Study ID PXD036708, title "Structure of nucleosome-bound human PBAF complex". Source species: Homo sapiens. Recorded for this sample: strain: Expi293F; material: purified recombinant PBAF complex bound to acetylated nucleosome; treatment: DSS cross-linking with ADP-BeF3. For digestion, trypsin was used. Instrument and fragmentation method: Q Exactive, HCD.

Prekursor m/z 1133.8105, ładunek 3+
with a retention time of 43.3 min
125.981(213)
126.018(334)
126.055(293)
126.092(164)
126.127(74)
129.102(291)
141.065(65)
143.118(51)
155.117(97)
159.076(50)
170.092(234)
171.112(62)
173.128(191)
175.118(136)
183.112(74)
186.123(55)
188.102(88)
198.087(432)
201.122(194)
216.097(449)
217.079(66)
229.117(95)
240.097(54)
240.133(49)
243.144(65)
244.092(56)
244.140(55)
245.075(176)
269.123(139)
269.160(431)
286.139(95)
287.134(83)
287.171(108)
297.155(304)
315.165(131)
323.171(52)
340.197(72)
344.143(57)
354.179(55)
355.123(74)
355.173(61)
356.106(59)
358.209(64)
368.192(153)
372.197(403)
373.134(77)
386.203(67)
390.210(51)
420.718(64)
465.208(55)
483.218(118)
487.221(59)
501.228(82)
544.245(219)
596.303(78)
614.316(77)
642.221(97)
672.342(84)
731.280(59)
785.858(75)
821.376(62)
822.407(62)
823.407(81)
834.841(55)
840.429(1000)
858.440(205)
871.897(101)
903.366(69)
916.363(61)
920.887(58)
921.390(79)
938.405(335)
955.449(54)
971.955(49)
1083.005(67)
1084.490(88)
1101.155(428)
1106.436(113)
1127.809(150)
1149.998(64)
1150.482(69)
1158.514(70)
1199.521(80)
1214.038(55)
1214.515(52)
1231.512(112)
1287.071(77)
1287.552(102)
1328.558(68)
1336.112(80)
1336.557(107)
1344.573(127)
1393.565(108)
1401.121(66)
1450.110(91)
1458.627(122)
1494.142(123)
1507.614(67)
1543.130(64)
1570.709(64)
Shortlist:
1. GGTVADLDEQDEETVTAGGKEDEDPAKGDQS[Phospho]R (very high)
PTMs: phosphorylation on S31; Elemental formula: C132H212N39O64P; Calculated mass: 3398.4271 Da; Bond coverage: 11 of 31; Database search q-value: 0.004
Marked peaks:
141.07,int(GT-H2O)
143.12,int(VA-CO)
159.08,int(GT)
171.11,int(VA)
173.13,int(TV-CO)
175.12,y1+
183.11,int(TV-H2O)
186.12,int(GK)
188.10,a3+
198.09,b3-H2O+
201.12,int(TV)
216.10,b3+
229.12,int(DL)
243.14,int(GGK)
244.09,int(QD)
244.14,y2-H3PO4+
245.08,int(DE)
286.14,int(VAD)
287.13,int(TAGG)
287.17,a4+
297.16,b4-H2O+
315.17,b4+
344.14,int(DLD)
355.12,int(DEQ-H2O)
358.21,a5+
368.19,b5-H2O+
372.20,y3-H3PO4+
373.13,int(DEQ)
386.20,b5+
420.72,y8-H3PO4++
483.22,b6-H2O+
487.22,y4-H3PO4+
501.23,b6+
544.25,y5-H3PO4+
596.30,b7-H2O+
614.32,b7+
642.22,y5+
672.34,y6-H3PO4+
785.86,y15-H3PO4++
821.38,y16-H3PO4++
834.84,y15++
840.43,y8-H3PO4+
871.90,y17-H3PO4++
920.89,y17++
921.39,y8-NH3+
938.41,y8+
955.45,y9-H3PO4+
971.96,y19-H3PO4++
1084.49,y10-H3PO4+
1101.16,p-H3PO4+++
1127.81,p-H2O+++
1150.00,y21++
1158.51,y22-H3PO4++
1199.52,y11-H3PO4+
1231.51,b24++
1287.07,y24-H3PO4++
1328.56,y12-H3PO4+
1344.57,y25-H3PO4++
1393.57,y25++
1401.12,y26-H3PO4++
1450.11,y26++
1458.63,y27-H3PO4++
1494.14,y28-H3PO4++
1507.61,y27++
1543.13,y28++
1570.71,y15-H3PO4+